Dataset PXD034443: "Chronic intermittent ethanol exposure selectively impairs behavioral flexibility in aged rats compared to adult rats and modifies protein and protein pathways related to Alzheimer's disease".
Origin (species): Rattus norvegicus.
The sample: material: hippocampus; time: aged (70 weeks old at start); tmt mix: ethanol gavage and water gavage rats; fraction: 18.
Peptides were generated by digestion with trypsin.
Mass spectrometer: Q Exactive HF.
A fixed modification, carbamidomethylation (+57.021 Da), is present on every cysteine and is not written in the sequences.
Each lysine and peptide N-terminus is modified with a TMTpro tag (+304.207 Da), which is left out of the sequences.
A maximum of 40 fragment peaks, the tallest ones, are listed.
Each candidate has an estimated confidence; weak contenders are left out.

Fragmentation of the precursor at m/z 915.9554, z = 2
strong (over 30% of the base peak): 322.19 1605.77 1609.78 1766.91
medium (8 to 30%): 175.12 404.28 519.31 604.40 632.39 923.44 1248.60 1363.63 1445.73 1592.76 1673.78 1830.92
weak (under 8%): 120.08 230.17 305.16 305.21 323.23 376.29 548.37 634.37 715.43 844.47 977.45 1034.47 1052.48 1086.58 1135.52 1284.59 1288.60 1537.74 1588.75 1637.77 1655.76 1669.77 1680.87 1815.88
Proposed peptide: VDIM(ox)ENQIMDFR
Confidence in the match: very high, 99%
Formula: C72[13C]7H128N18[15N]2O25S2; Calculated mass: 1829.8976 Da; Intensity explained: 40%; Cleavages seen: 7 of 11; Taxon: Rattus norvegicus; Measured neutral mass: 1829.896 Da
Ion assignments: 322.19 is y2; 1248.60 is y10-CH4SO; 519.31 is b2; 1363.63 is y11-CH4SO; 604.40 is a3; 404.28 is b1; 923.44 is y7; 175.12 is y1; 1445.73 is b10-CH4SO; 632.39 is b3; 376.29 is a1; 1135.52 is y9-CH4SO; 305.21 is tag ion; 1086.58 is b7-CH4SO; 1052.48 is y8; 844.47 is b5-CH4SO; 1034.47 is y8-H2O; 305.16 is y2-NH3; 715.43 is b4-CH4SO; 120.08 is Imm-F